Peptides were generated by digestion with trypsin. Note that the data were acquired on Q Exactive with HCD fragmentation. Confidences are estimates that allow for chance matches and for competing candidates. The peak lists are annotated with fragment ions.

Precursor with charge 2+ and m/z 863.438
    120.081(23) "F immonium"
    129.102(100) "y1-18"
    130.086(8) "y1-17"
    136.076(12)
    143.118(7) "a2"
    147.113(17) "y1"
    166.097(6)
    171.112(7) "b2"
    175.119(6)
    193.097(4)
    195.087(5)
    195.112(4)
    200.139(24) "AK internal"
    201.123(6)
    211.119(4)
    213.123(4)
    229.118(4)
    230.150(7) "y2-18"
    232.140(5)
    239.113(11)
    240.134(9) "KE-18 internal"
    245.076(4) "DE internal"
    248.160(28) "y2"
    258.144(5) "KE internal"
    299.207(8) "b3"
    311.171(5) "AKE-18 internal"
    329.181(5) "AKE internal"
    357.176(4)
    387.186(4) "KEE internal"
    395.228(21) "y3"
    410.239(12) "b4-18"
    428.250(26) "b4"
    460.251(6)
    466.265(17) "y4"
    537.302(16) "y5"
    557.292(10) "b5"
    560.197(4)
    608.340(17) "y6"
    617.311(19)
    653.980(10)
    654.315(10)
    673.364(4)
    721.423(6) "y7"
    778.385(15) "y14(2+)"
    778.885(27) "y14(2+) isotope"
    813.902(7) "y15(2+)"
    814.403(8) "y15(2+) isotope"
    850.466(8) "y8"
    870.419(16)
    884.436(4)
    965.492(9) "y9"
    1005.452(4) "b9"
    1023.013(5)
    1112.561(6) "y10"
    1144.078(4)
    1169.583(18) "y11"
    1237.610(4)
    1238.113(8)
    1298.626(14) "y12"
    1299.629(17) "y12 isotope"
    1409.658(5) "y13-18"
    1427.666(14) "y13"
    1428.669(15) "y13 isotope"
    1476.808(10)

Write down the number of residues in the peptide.
Number of residues: 16.

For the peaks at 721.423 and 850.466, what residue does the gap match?
Observed 129.043, residue mass 129.043, matched to glutamate (E).

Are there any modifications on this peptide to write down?
Nope.

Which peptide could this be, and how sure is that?
VAKEEGFDEIAAAFTK [confident, 99%]

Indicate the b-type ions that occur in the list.
b2, b3, b4, b5 and b9.

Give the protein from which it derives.
Rubrerythrin (Cthe_0860, A3DDR5, Acetivibrio thermocellus), residues 114 to 129.